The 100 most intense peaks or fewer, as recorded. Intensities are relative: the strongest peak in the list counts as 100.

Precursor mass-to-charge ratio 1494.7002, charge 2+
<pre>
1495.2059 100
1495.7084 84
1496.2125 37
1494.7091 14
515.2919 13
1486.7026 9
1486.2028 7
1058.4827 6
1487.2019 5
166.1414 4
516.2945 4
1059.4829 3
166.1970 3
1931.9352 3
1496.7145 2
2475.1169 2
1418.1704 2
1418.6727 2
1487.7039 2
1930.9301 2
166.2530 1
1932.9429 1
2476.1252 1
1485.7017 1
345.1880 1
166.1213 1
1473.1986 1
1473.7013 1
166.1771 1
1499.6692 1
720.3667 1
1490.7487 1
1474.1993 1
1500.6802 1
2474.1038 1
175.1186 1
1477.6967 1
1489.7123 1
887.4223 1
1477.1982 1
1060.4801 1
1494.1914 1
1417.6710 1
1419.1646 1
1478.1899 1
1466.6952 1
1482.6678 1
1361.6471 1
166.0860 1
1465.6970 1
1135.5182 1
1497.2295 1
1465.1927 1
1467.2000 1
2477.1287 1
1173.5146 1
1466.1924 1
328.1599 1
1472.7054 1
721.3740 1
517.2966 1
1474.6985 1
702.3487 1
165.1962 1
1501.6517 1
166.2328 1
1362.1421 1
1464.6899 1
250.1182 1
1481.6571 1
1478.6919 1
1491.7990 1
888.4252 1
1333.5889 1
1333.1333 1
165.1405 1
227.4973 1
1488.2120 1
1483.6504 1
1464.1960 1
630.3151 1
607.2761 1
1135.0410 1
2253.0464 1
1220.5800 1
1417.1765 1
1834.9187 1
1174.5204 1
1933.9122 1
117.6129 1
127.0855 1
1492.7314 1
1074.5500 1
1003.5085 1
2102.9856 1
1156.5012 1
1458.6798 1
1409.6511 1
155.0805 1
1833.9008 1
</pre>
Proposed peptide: GPP(+15.99)GPQGLP(+15.99)GLAGTAGEP(+15.99)GRDGNP(+15.99)GSDGLP(+15.99)GR, medium, 75% or none of these, very low, 25%
Observed mass: 2987.386 Da
Peak annotations:
| m/z | ion |
|---|---|
| 1494.7091 | p²⁺ |
| 515.2919 | y5 |
| 1486.7026 | p-NH3²⁺ isotope |
| 1486.2028 | p-NH3²⁺ |
| 1058.4827 | y11 |
| 1487.2019 | p-NH3²⁺ 2nd isotope |
| 516.2945 | y5 isotope |
| 1059.4829 | y11 isotope |
| 1931.9352 | b21 isotope |
| 2475.1169 | b27 isotope |
| 1487.7039 | p-NH3²⁺ 3rd isotope |
| 1930.9301 | b21 |
| 1932.9429 | b21 2nd isotope |
| 2476.1252 | b27 2nd isotope |
| 1485.7017 | p-H2O²⁺ |
| 345.1880 | y3 |
| 1499.6692 | y15 |
| 720.3667 | b8 |
| 1500.6802 | y15 isotope |
| 2474.1038 | b27 |
| 175.1186 | y1 |
| 1489.7123 | b17 |
| 887.4223 | y9 |
| 1060.4801 | y11 2nd isotope |
| 1417.6710 | y30²⁺ |
| 1482.6678 | y15-NH3 |
| 2477.1287 | b27 3rd isotope |
| 1173.5146 | y12 |
| 328.1599 | y3-NH3 |
| 1472.7054 | b17-NH3 |
| 721.3740 | b8 isotope |
| 517.2966 | y5 2nd isotope |
| 702.3487 | b8-H2O |
| 250.1182 | b3-H2O |
| 1481.6571 | y15-H2O |
| 888.4252 | y9 isotope |
| 630.3151 | y6 |
| 607.2761 | b7 |
| 1135.0410 | y24²⁺ |
| 1174.5204 | y12 isotope |
| 127.0855 | a2 |
| 1074.5500 | b12 |
| 1003.5085 | b11 |
| 1156.5012 | y12-NH3 |
| 155.0805 | b2 |

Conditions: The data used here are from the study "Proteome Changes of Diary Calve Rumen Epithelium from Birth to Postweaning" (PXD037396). The sample comes from Bos taurus. Sample details: strain: Holstein; material: rumen epithelium. The digesting enzyme was trypsin. Tandem mass spectra were obtained on Q Exactive HF by means of HCD fragmentation.